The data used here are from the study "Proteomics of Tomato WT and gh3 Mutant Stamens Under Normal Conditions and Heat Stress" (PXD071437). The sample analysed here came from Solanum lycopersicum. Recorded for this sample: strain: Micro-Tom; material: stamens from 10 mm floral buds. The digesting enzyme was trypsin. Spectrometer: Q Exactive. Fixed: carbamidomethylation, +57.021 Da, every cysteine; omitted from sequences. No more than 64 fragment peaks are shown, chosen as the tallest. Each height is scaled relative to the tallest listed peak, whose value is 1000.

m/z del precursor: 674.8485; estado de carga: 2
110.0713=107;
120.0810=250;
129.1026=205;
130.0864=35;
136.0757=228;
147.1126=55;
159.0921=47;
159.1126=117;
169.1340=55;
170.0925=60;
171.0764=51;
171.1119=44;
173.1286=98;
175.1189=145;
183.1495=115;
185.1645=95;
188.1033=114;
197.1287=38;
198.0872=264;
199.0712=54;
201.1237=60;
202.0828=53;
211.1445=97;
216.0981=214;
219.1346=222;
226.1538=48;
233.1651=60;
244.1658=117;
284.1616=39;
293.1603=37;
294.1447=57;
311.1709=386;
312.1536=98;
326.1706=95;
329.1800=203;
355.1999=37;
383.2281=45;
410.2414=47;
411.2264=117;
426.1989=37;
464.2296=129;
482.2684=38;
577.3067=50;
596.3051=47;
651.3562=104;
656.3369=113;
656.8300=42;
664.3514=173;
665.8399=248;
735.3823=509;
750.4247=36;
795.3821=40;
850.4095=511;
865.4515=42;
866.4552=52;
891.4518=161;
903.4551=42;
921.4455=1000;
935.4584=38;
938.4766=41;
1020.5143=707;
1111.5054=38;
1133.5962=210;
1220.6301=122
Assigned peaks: 175.1189 -> y1 +R | 464.2296 -> y4 +AMS | 577.3067 -> y5 +L | 735.3823 -> y7 +AS | 850.4095 -> y8 +D | 921.4455 -> y9 +A | 1020.5143 -> y10 +V | 1133.5962 -> y11 +I | 1220.6301 -> y12 +S | 216.0981 -> b2 +QS | 329.1800 -> b3 +I | 198.0872 -> b2-H2O | 199.0712 -> b2-NH3 | 311.1709 -> b3-H2O | 312.1536 -> b3-NH3 | 410.2414 -> b4-H2O | 411.2264 -> b4-NH3 | 596.3051 -> b6-H2O | 188.1033 -> a2 | 665.8399 -> prec-H2O^2 | 171.1119 -> internal VA | 173.1286 -> internal SI-CO | 201.1237 -> internal SI
Plausible peptides:
1. QSIVADASLAMSR - 99%
Modified residues: none
Elemental formula: C55H97N17O20S
Matched intensity: 62%
Bonds covered: 9 of 12
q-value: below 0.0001
Measured neutral mass: 1347.682 Da